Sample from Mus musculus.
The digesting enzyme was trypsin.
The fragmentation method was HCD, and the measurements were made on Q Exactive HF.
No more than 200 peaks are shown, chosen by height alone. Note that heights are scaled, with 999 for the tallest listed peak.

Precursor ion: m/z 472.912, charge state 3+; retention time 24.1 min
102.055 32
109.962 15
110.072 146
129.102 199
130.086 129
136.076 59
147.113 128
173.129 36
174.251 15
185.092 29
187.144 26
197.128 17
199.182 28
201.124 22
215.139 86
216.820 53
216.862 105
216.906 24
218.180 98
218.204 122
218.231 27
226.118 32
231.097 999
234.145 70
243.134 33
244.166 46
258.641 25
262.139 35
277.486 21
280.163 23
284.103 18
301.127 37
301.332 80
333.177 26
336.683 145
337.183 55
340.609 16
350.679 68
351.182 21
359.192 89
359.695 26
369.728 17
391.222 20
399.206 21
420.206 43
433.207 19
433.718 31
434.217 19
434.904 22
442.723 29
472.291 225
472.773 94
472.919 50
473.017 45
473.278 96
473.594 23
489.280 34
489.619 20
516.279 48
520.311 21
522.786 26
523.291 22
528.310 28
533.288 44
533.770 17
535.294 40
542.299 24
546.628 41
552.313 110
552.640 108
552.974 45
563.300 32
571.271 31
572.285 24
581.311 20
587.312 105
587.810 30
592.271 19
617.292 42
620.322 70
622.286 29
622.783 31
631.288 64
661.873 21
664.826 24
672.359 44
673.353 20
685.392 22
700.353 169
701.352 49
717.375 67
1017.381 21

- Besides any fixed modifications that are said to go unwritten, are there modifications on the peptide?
  No, there is none to report.

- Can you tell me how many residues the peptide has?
  13 residues.

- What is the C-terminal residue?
  Lysine, K.

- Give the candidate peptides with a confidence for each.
  GYRSVHPSLSADK, probability 99%

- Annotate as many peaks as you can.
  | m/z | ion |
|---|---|
| 110.072 | Imm-H |
| 129.102 | y(1)-H2O |
| 130.086 | y(1)-NH3 |
| 136.076 | Imm-Y |
| 147.113 | y(1) |
| 258.641 | y(5)-NH3 2+ |
| 262.139 | y(2) |
| 333.177 | y(3) |
| 350.679 | b(6) 2+ |
| 351.182 | b(6) 2+ M+1 |
| 359.192 | y(7) 2+ |
| 359.695 | y(7) 2+ M+1 |
| 399.206 | b(7) 2+ |
| 420.206 | y(4) |
| 433.718 | b(8)-H2O 2+ |
| 434.217 | b(8)-H2O 2+ M+1 |
| 442.723 | b(8) 2+ |
| 533.288 | y(5) |
| 533.770 | b(10)-H2O 2+ |
| 535.294 | a(5) |
| 563.300 | b(5) |
| 571.271 | internal-PSLSAD |
| 620.322 | y(6) |
| 672.359 | a(6) |
| 700.353 | b(6) |
| 701.352 | b(6) M+1 |
| 717.375 | y(7) |